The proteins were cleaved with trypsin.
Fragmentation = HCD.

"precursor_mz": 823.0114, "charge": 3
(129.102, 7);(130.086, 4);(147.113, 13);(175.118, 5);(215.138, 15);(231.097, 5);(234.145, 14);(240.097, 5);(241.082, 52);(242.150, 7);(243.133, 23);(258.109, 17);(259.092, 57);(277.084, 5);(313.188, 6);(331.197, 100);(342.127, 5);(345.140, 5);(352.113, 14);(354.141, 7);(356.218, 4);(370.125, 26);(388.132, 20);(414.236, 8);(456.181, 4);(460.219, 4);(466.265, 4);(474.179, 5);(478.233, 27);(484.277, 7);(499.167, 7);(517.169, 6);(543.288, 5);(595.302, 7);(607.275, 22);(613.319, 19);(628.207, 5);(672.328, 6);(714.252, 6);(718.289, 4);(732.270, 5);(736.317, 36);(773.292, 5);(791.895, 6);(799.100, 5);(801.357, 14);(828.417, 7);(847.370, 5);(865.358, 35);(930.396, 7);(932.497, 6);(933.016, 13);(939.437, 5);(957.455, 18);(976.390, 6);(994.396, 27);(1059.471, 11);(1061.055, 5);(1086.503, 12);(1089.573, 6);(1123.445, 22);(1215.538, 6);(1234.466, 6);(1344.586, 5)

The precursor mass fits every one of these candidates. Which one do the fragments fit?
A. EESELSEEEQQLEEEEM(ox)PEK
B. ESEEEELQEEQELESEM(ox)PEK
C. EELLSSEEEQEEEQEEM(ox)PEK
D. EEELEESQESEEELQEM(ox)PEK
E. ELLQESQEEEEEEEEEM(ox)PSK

E fits best. The b and y ion matches total 2 for A, 3 for B, 2 for C, 3 for D and 18 for E.

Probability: 0.99
Explained peaks: 129.102 (y1-H2O), 130.086 (y1-NH3), 147.113 (y1), 215.138 (a2), 231.097 (int EE-CO), 234.145 (y2), 240.097 (int QE-H2O), 241.082 (int EE-H2O), 242.150 (int LQ), 243.133 (b2), 258.109 (int QE), 259.092 (int EE), 277.084 (int EM(ox)), 313.188 (y3-H2O), 331.197 (y3), 345.140 (int QES), 356.218 (b3), 370.125 (int EEE-H2O), 388.132 (int EEE), 414.236 (y4-CH4SO), 460.219 (y4-H2O), 466.265 (b4-H2O), 474.179 (int ESQE), 478.233 (y4), 484.277 (b4), 595.302 (b5-H2O), 607.275 (y5), 613.319 (b5), 736.317 (y6), 801.357 (y7-CH4SO), 828.417 (b7), 865.358 (y7), 939.437 (b8-H2O), 957.455 (b8), 976.390 (y8-H2O), 994.396 (y8), 1086.503 (b9), 1123.445 (y9), 1215.538 (b10), 1234.466 (y10-H2O), 1344.586 (b11)